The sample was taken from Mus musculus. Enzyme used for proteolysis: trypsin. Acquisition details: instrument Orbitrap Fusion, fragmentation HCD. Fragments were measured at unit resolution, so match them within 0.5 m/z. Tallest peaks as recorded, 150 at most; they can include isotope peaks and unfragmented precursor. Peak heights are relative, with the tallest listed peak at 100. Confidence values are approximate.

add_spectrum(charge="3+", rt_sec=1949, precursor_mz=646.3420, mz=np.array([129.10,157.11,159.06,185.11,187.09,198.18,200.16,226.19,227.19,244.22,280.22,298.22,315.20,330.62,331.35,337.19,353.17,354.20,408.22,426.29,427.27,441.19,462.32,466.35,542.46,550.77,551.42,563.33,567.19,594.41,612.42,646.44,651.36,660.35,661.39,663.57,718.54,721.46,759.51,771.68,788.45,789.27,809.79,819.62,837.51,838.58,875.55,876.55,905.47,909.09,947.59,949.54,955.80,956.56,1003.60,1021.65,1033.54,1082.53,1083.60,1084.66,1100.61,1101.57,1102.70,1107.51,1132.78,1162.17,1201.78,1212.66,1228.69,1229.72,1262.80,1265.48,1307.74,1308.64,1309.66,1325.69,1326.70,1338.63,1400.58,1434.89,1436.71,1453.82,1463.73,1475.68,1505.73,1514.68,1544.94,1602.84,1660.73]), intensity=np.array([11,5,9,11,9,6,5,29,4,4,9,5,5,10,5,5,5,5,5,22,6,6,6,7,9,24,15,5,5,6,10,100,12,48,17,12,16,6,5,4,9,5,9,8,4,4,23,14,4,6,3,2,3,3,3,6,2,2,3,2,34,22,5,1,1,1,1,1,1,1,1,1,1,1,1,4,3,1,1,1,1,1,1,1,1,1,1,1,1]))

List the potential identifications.
VSPSIQPQPQSQPTSLSR
Probability: 0.99

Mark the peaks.
462.32 → y4
563.33 → y5
660.35 → y6
330.62 → y6++
788.45 → y7
875.55 → y8
1003.60 → y9
1100.61 → y10
550.77 → y10++
1228.69 → y11
1325.69 → y12
663.57 → y12++
1453.82 → y13
187.09 → b2
612.42 → b6
837.51 → b8
1475.68 → b14
838.58 → b16++
157.11 → y1-H2O
244.22 → y2-H2O
1082.53 → y10-H2O
1083.60 → y10-NH3
1308.64 → y12-NH3
718.54 → y13-H2O++
353.17 → b4-H2O
466.35 → b5-H2O
594.41 → b6-H2O
159.06 → a2
661.39 → y6 13C
789.27 → y7 13C
876.55 → y8 13C
1084.66 → y10-NH3 13C
1101.57 → y10 13C
1309.66 → y12-NH3 13C
1326.70 → y12 13C

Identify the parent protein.
Tensin-1 (Tns1, E9Q0S6), residues 153 to 170.

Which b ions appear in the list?
b2, b6, b8, b14 and b16.

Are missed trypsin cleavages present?
No missed cleavages.